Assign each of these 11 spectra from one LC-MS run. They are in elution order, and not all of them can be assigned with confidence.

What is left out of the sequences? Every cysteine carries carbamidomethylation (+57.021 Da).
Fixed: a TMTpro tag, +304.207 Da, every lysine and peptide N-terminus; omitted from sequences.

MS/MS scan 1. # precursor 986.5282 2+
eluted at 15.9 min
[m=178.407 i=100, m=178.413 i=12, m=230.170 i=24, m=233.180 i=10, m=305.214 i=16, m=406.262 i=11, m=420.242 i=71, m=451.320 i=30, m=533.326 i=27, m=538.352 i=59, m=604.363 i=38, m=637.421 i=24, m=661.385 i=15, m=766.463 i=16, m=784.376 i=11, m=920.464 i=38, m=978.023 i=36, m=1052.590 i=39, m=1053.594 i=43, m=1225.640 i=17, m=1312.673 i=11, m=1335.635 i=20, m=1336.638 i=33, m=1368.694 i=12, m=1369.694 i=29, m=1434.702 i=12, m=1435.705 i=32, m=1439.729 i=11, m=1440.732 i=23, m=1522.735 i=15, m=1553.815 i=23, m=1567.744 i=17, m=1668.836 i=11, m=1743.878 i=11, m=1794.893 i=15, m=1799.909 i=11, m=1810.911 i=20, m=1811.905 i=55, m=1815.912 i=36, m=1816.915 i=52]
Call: DIAGSGDGTQEVSK (99%)
PTMs: only the fixed ones
Mass error: +0.6 ppm
Explained intensity: 50%
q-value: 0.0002
Protein match: SAFB-like transcription modulator (SLTM, Q9NWH9)
Protein's organism: Homo sapiens
Measured neutral mass: 1971.042 Da
Stretches of unproven order: S5-D7, G8-Q10
Fragment matches:
- y1+, 451.320
- y2+, 538.352
- y3+, 637.421
- y4+, 766.463
- y7+, 1052.590
- y11+, 1368.694
- y12+, 1439.729
- b1+, 420.242
- b2+, 533.326
- b3+, 604.363
- b4+, 661.385
- b7+, 920.464
- b11+, 1335.635
- b12+, 1434.702
- parent-NH3++, 978.023
- cleaved tag, 305.214
- y7+ isotope, 1053.594
- b11+ isotope, 1336.638

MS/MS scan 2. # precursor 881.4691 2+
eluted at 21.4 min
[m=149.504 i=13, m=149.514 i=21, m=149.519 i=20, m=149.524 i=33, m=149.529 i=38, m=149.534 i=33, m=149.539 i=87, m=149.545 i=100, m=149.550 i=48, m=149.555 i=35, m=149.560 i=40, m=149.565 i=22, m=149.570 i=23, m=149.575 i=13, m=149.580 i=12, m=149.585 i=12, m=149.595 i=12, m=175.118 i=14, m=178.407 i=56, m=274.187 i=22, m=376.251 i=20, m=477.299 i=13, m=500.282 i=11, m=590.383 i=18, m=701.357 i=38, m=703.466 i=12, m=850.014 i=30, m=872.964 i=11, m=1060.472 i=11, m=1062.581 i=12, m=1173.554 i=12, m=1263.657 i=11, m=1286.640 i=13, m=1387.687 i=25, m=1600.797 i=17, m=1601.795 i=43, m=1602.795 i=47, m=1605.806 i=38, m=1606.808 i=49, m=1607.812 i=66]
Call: ATLIENDSNPEVR (90%)
PTMs: only the fixed ones
Mass error: +0.4 ppm
Explained intensity: 13%
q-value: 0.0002
Protein match: Condensin complex subunit 3 (NCAPG, Q9BPX3)
Protein's organism: Homo sapiens
Measured neutral mass: 1760.924 Da
Termini: one end was not made by the enzyme
Stretches of unproven order: E5-D7, S8-N9, P10-E11
Fragment matches:
- y1+, 175.118
- y2+, 274.187
- y4+, 500.282
- y6+, 701.357
- b1+, 376.251
- b2+, 477.299
- b3+, 590.383
- b4+, 703.466

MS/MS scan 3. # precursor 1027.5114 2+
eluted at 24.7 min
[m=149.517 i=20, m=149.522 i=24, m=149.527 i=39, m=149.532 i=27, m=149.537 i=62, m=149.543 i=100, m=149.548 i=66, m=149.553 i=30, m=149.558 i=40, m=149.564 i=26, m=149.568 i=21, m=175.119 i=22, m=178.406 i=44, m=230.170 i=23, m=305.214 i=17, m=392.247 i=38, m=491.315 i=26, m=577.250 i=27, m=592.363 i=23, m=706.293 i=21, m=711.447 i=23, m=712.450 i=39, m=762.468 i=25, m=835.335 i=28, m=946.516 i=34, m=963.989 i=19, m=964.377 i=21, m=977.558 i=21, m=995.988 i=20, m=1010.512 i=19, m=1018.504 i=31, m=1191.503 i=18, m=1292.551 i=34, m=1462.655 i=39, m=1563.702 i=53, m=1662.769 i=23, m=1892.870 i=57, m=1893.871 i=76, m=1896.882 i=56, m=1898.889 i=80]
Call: SVTGLTNIEEENCQR (99%)
PTMs: only the fixed ones
Mass error: +0.6 ppm
Explained intensity: 33%
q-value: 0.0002
Protein match: Ras GTPase-activating-like protein IQGAP1 (IQGAP1, P46940)
Protein's organism: Homo sapiens
Measured neutral mass: 2053.008 Da
Termini: one end was not made by the enzyme
Stretches of unproven order: G4-L5, N12-Q14
Fragment matches:
- y1+, 175.119
- y4+, 577.250
- y5+, 706.293
- y6+, 835.335
- y7+, 964.377
- y9+, 1191.503
- y10+, 1292.551
- y12+, 1462.655
- y13+, 1563.702
- y14+, 1662.769
- b1+, 392.247
- b2+, 491.315
- b3+, 592.363
- b5+, 762.468
- b7+, 977.558
- parent-H2O++, 1018.504
- cleaved tag, 305.214

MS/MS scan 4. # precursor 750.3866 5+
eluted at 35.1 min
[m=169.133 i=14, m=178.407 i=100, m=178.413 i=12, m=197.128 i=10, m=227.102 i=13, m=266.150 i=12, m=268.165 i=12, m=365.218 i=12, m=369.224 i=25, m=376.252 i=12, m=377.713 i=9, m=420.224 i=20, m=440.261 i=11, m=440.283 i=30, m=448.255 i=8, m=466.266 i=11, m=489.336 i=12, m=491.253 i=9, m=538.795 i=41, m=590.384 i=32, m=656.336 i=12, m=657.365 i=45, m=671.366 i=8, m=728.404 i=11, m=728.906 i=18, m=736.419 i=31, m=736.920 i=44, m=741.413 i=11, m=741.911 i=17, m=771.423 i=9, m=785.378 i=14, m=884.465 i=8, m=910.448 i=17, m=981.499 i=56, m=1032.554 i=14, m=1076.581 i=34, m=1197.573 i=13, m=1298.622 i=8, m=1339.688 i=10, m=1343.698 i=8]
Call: HSQPPPQPPAVTPEPVALSSQTSEPVESEAPPR (90%)
PTMs: only the fixed ones
Mass error: -2.9 ppm
Explained intensity: 50%
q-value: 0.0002
Protein match: Large proline-rich protein BAG6 (BAG6, P46379)
Protein's organism: Homo sapiens
Measured neutral mass: 3746.897 Da
Termini: one end was not made by the enzyme
Stretches of unproven order: H1-Q3, P5-Q7, P8-A10, V11-T12, P13-Q21, S23-E24, P25-V26, S28-E29, P31-R33
Fragment matches:
- y3+, 369.224
- y4+, 440.261
- y6+, 656.336
- y7+, 785.378
- y9+, 981.499
- y9++, 491.253
- y11+, 1197.573
- y12+, 1298.622
- b3+, 657.365
- b4++, 377.713
- b7+, 1076.581
- b7++, 538.795
- b10++, 671.366
- b12++, 771.423
- internal PV-CO, 169.133
- internal PV, 197.128
- internal PE, 227.102
- internal PPA, 266.150
- internal PAV, 268.165
- internal PPAV, 365.218
- internal QPPP, 420.224
- internal PPAVT, 466.266

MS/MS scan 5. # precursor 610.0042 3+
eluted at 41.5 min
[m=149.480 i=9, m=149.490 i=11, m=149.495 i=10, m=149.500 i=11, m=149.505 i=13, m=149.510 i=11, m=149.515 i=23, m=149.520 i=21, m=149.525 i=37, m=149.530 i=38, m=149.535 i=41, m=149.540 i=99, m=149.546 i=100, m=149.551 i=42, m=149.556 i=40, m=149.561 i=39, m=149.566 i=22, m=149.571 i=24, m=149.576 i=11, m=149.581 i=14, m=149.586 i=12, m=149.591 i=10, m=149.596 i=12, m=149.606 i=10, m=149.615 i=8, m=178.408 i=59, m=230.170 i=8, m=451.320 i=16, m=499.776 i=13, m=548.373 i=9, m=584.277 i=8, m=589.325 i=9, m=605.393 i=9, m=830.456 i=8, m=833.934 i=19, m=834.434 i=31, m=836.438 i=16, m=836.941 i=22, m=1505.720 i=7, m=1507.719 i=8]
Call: LEAPDADELPK with a sodium ion in place of a proton (+21.982 Da); the site is not settled (30%)
Measured neutral mass: 1826.991 Da
Fragment matches:
- y1+, 451.320
- y2+, 548.373
- y6++, 499.776
- b5+, 830.456

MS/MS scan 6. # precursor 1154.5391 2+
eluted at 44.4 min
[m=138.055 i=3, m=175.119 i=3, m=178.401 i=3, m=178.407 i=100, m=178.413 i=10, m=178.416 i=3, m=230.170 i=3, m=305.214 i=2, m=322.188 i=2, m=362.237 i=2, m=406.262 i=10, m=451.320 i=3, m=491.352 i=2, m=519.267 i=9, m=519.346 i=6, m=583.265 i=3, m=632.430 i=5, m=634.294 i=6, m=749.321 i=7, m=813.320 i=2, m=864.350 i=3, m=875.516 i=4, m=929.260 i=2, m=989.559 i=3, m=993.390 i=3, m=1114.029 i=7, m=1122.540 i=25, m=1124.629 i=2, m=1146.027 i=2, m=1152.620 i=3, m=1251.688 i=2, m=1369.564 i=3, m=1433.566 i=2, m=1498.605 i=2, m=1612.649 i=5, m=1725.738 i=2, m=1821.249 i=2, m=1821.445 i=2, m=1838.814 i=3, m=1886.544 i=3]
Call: TLLNENYVEDDDNM[Oxidation]FR (99%)
PTMs: oxidation on M14
Mass error: -0.6 ppm
Explained intensity: 46%
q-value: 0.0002
Measured neutral mass: 2307.064 Da
Termini: one end was not made by the enzyme
Stretches of unproven order: N4-E5, E9-D10, N13-M14
Fragment matches:
- y1+, 175.119
- y2+, 322.188
- y4+, 583.265
- y6+, 813.320
- y11+, 1433.566
- b1+, 406.262
- b2+, 519.346
- b3+, 632.430
- b5+, 875.516
- b6+, 989.559
- b7+, 1152.620
- b8+, 1251.688
- y4-CH4SO+, 519.267
- y5-CH4SO+, 634.294
- y6-CH4SO+, 749.321
- y7-CH4SO+, 864.350
- y8-CH4SO+, 993.390
- y11-CH4SO+, 1369.564
- y12-CH4SO+, 1498.605
- y13-CH4SO+, 1612.649
- y14-CH4SO+, 1725.738
- y15-CH4SO+, 1838.814
- a2+, 491.352
- a7+, 1124.629
- parent-CH4SO++, 1122.540
- parent-NH3++, 1146.027
- cleaved tag, 305.214

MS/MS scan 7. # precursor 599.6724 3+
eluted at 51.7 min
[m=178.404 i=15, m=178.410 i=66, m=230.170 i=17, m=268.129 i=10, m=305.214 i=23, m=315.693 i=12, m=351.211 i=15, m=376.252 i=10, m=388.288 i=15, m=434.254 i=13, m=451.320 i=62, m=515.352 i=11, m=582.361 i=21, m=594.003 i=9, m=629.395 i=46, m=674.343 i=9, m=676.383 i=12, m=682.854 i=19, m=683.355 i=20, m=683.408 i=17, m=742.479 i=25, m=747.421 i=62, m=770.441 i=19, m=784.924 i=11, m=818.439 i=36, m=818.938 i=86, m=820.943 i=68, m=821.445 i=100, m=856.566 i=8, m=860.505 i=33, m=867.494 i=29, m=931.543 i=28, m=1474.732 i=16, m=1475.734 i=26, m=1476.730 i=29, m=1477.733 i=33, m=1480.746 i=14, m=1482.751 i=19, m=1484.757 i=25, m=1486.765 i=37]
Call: unidentified
Measured neutral mass: 1795.995 Da

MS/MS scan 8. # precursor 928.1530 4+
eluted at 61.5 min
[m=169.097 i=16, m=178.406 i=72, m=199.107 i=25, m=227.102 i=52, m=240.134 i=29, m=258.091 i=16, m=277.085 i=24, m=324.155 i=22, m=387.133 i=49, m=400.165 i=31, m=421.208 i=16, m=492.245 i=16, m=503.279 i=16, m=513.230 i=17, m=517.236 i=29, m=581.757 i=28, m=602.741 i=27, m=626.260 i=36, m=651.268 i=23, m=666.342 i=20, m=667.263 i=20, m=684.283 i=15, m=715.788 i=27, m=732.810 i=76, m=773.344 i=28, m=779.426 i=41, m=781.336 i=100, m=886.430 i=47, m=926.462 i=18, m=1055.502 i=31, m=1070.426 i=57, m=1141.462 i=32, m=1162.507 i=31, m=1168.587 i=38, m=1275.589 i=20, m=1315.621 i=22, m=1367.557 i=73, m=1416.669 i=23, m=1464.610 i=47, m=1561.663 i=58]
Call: CEYLM[Dioxidation]ELM[Oxidation]TPAACPEPPPEAPTEDDHDEL (35%)
Measured neutral mass: 3708.583 Da
Fragment matches:
- y4+, 513.230
- y9+, 1070.426
- y10+, 1141.462
- y12+, 1367.557
- y12++, 684.283
- y13+, 1464.610
- y13++, 732.810
- y14+, 1561.663
- y14++, 781.336
- b6+, 1162.507
- b7+, 1275.589
- internal PAA, 240.134
- internal PEP, 324.155
- internal CPE, 387.133
- internal PAAC, 400.165
- internal PEPP, 421.208
- internal PPPEA, 492.245
- internal PAACPE, 626.260

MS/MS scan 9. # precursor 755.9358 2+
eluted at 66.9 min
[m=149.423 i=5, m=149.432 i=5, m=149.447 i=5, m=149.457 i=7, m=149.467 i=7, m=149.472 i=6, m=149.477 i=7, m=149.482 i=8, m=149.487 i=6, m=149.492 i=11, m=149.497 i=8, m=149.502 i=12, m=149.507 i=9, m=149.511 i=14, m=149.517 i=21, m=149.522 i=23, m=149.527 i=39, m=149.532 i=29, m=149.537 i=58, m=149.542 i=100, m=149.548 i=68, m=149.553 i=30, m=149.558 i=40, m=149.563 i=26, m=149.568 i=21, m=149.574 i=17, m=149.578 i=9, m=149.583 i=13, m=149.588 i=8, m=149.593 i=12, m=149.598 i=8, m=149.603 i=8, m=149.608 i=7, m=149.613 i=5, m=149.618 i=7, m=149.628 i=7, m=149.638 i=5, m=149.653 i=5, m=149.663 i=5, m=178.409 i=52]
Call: SILSSASATVATV (60%)
Measured neutral mass: 1509.857 Da
Fragment matches: none

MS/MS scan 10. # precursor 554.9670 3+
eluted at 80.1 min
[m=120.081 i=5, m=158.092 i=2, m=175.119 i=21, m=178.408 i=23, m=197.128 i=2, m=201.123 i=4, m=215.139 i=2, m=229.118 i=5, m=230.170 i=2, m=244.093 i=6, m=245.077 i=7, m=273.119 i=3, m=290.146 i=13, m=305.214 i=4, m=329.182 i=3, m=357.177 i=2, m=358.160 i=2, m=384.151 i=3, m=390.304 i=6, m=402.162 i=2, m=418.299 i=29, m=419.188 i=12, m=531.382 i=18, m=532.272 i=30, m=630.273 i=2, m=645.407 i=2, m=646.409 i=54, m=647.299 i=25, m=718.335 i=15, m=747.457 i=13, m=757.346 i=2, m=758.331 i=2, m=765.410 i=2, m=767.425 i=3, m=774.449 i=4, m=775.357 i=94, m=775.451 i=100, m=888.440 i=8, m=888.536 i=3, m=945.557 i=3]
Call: ILDEIGADIEDR (99%)
PTMs: only the fixed ones
Mass error: -0.3 ppm
Explained intensity: 91%
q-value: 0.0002
Protein match: Pyrroline-5-carboxylate reductase 1, mitochondrial (PYCR1, P32322)
Protein's organism: Homo sapiens
Measured neutral mass: 1661.879 Da
Termini: one end was not made by the enzyme
Stretches of unproven order: none
Fragment matches:
- y1+, 175.119
- y2+, 290.146
- y3+, 419.188
- y4+, 532.272
- y5+, 647.299
- y6+, 718.335
- y7+, 775.357
- y8+, 888.440
- b1+, 418.299
- b2+, 531.382
- b3+, 646.409
- b4+, 775.451
- b5+, 888.536
- b6+, 945.557
- y1-NH3+, 158.092
- y2-NH3+, 273.119
- y3-NH3+, 402.162
- y5-NH3+, 630.273
- y7-H2O+, 757.346
- y7-NH3+, 758.331
- a1+, 390.304
- a4+, 747.457
- internal LD-CO, 201.123
- internal LD, 229.118
- internal GAD, 244.093
- internal DE, 245.077
- internal IGAD, 357.177
- internal LDE, 358.160
- cleaved tag, 305.214

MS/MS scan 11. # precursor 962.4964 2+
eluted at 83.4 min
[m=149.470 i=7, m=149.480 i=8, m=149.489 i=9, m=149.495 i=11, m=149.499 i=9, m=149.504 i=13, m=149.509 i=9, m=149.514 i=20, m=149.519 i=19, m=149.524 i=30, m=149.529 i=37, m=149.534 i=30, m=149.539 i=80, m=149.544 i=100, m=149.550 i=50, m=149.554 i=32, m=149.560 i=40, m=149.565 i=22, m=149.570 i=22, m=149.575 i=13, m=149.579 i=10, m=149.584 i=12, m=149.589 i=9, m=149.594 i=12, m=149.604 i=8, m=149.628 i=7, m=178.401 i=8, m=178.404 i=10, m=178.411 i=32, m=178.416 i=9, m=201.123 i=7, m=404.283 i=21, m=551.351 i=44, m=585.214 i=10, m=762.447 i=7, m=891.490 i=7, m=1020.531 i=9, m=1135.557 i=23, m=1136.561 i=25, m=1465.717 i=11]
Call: VFPNEEDLTDLQVT (85%)
PTMs: only the fixed ones
Mass error: -0.8 ppm
Explained intensity: 17%
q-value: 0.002
Protein match: Ubiquitin-conjugating enzyme E2 S (UBE2S, Q16763)
Protein's organism: Homo sapiens
Measured neutral mass: 1922.978 Da
Termini: one end was not made by the enzyme
Stretches of unproven order: P3-N4, L8-T14
Fragment matches:
- b1+, 404.283
- b2+, 551.351
- b4+, 762.447
- b5+, 891.490
- b6+, 1020.531
- b7+, 1135.557
- y2-H2O+, 201.123
- b7+ isotope, 1136.561

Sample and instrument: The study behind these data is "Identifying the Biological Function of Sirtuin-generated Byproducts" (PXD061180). The origin of the sample is Homo sapiens. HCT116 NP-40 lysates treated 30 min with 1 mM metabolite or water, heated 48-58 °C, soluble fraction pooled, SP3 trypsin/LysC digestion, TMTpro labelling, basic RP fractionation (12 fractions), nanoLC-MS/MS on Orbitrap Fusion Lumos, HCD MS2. Experimental condition: strain: HCT116; material: cell lysate; extract: soluble fraction after 48-58 °C heat gradient; multiplexed treatments: water control, O-acetyl-ADP-ribose, ADP-ribose, nicotinamide, NAD, AMP (1 mM each). The sample was digested using trypsin. The peptide ions were fragmented by HCD; the mass spectrometer was Orbitrap Fusion Lumos.